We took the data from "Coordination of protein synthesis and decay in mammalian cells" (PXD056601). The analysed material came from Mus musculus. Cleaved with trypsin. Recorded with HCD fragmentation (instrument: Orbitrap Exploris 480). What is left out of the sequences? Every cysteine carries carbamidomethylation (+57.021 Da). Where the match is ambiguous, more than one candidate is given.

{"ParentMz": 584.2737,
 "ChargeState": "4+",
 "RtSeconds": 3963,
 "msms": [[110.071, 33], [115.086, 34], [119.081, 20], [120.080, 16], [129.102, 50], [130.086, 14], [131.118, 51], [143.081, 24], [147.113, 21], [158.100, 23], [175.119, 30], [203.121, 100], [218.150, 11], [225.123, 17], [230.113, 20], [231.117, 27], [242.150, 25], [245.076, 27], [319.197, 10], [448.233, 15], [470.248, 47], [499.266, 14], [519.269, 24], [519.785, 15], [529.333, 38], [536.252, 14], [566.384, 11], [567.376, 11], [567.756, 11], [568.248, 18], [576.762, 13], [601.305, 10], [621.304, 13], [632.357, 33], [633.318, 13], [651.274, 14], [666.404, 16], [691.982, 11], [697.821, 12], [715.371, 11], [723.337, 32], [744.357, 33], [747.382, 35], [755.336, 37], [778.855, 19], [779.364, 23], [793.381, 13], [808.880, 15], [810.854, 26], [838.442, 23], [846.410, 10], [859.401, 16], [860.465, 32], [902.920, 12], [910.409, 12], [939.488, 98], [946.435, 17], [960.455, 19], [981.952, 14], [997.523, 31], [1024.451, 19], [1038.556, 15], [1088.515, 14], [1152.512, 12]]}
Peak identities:
m/z 175.119: y1 +R
m/z 448.233: y3 +LC
m/z 519.269: y4 +A
m/z 632.357: y5 +L
m/z 747.382: y6 +D
m/z 860.465: y7 +L
m/z 997.523: y8 +H
m/z 499.266: y8^2
m/z 744.357: y12^2
m/z 808.880: y13^2 +E
m/z 859.401: y14^2 +T
m/z 902.920: y15^2 +S
m/z 946.435: y16^2 +S
m/z 981.952: y17^2 +A
m/z 143.081: b2 +AA
m/z 568.248: b16^3
m/z 115.086: a2
m/z 110.071: imm(H)
Candidates, best first: {"AATQASSTESCDKHLDLALCR": "99%"}
Molecular formula: C93H156N30O36S2 | Calculated mass: 2333.0740 Da | Matched intensity: 29% | Backbone bonds with an ion: 14 of 20 | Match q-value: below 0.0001 | Source protein: Lamina-associated polypeptide 2, isoforms alpha/zeta (Tmpo, Q61033) | Precursor neutral mass: 2333.066 Da | Residues the ladder does not order: T3-Q4, S10-K13, L19-C20
Likely co-fragmented peptide: LQDEIQNMKEEM[+15.9949]AR, charge 3, m/z 584.27; its peaks: b2 242.150, y5 651.274, y7 910.409, y8 1024.451, y9 1152.512